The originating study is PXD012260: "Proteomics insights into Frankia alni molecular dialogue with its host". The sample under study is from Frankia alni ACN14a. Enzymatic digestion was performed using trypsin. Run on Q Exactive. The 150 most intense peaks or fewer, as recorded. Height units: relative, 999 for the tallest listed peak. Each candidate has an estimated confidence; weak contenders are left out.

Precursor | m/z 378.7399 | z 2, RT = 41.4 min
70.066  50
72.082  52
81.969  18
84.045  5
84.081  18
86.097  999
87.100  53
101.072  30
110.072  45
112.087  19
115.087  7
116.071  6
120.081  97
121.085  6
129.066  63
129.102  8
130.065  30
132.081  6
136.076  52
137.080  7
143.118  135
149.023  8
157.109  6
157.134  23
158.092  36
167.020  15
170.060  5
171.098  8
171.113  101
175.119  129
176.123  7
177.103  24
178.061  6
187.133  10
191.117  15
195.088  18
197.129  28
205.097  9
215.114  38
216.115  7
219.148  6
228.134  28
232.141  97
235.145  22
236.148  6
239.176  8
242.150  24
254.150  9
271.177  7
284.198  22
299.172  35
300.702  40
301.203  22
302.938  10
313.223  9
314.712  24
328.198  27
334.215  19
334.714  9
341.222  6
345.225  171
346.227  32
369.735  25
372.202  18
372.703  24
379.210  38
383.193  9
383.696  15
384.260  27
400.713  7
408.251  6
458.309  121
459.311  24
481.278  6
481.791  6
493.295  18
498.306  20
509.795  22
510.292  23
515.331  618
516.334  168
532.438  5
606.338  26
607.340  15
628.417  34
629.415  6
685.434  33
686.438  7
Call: AGLGLLGR
How sure: 99%
Theoretical neutral mass: 755.4654 Da
Share of listed intensity explained: 76%
Source protein: 4-alpha-glucanotransferase (malQ, Q0RPM8)
Taxon: Frankia alni
Neutral mass: 755.465 Da
Residues whose order the peaks leave open: none
Marked peaks:
imm(L/I): 86.097
imm(L/I) 13C: 87.100
a2: 101.072
imm(R-NH3): 112.087
b2: 129.066
internal-GL-CO: 143.118
y1-H2O: 157.109
y1-NH3: 158.092
internal-GL: 171.113
y1: 175.119
y1 13C: 176.123
y2-NH3: 215.114
internal-GLG: 228.134
y2: 232.141
b3: 242.150
a4: 271.177
internal-LGL: 284.198
b4: 299.172
y6²⁺: 314.712
y3-NH3: 328.198
y3: 345.225
y3 13C: 346.227
p-H2O²⁺: 369.735
y4: 458.309
y4 13C: 459.311
y5-NH3: 498.306
y5: 515.331
y5 13C: 516.334
y6: 628.417
y6 13C: 629.415
y7: 685.434
y7 13C: 686.438